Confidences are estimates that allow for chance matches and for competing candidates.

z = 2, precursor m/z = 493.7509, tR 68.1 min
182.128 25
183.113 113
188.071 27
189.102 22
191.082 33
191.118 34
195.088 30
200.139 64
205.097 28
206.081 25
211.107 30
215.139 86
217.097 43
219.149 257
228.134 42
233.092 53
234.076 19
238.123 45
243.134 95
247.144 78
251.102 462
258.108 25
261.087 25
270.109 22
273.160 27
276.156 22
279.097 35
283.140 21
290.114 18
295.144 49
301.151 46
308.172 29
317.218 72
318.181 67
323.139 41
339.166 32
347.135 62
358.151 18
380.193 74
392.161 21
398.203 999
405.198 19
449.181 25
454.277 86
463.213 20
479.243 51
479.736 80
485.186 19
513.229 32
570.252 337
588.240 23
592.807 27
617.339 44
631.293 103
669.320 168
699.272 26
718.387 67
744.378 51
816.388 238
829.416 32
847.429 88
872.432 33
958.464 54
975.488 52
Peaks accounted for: y4 (398.203) | y6 (570.252) | y8 (816.388) | y7 (669.320) | y4-18 (380.193) | b3 (318.181) | y3 (301.151) | y5 (513.229) | int. GDP (270.109) | y3-18 (283.140)
Possible sequences: {"AVFVGDPN[Ammonia-loss]GK": "likely, 70%", "something unlisted": "long shot, 30%"}
Observed mass: 985.487 Da

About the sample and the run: The sample comes from Chlorobaculum tepidum TLS. Proteolysis was carried out with trypsin. These are HCD spectra.